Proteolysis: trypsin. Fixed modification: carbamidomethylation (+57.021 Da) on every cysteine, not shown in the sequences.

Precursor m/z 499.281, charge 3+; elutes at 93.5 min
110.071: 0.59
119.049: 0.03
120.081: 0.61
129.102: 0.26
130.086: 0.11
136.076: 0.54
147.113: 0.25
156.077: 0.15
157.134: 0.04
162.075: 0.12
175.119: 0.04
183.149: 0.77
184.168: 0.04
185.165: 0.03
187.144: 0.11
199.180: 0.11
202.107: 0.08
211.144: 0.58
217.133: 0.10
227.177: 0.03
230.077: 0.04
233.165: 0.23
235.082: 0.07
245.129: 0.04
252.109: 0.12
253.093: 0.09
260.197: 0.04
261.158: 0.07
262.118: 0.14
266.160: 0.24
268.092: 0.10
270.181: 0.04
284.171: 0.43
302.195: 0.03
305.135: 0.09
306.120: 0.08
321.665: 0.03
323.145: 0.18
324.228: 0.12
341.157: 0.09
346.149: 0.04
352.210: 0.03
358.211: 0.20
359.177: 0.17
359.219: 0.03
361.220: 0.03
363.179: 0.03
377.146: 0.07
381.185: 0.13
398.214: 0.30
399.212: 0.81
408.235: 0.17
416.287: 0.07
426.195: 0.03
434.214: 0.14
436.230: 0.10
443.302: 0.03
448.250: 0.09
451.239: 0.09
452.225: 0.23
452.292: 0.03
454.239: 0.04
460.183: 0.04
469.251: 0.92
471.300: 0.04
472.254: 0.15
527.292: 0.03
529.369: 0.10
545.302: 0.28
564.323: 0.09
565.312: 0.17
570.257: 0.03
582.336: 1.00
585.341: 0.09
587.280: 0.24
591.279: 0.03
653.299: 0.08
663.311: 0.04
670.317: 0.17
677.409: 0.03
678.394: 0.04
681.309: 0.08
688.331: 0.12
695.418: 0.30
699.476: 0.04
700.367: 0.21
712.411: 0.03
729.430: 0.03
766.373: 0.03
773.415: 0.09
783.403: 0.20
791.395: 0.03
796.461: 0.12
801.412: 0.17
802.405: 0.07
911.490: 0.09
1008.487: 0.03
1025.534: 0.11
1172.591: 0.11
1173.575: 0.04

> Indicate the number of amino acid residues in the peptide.
The peptide is 13 residues long.

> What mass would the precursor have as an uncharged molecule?
The expression (m/z − 1.00728) × 3 evaluates to 1494.821 Da.

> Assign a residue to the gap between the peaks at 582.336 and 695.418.
It works out to 113.082, which fits leucine or isoleucine (L/I) (residue mass 113.084).

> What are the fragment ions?
y(5) = 582.336, y(4) = 469.251, a(2) = 183.149, imm(F) = 120.081, imm(H) = 110.071, b(2) = 211.144, y(2) = 284.171, y(3) = 398.214, y(6) = 695.418, y(1)-H2O = 129.102, y(1) = 147.113, y(2)-H2O = 266.160, int. PLFND = 587.280, int. LF-CO = 233.165, y(4)-NH3 = 452.225, b(6) = 700.367, b(7)-H2O = 783.403, int. PLF = 358.211, int. ANH = 323.145, b(7) = 801.412, y(5)-NH3 = 565.312, int. PLFN = 472.254, int. FN = 262.118, y(3)-NH3 = 381.185, b(3) = 324.228, y(7) = 796.461, int. NH = 252.109, int. PLFNDT = 688.331, int. LI-CO = 199.180, y(10) = 1172.591, y(1)-NH3 = 130.086, y(9) = 1025.534, int. IANH = 436.230, b(5) = 585.341, a(7) = 773.415, y(4)-H2O = 451.239, y(8) = 911.490, int. FND = 377.146, int. LF = 261.158, b(4) = 471.300, y(6)-NH3 = 678.394, int. ND = 230.077, a(4) = 443.302, int. LI = 227.177

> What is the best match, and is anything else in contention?
LPLFNDTLIANHK [highly likely, 95%]

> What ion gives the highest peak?
Peak m/z 582.336 -> y(5): the last 5 residues (IANHK), charge 1+.

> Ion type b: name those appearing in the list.
b2, b3, b4, b5, b6 and b7.

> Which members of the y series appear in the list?
y1, y2, y3, y4, y5, y6, y7, y8, y9 and y10.

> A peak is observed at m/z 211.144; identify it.
m/z 211.144 corresponds to b(2), i.e. the first 2 residues (LP), charge 1+.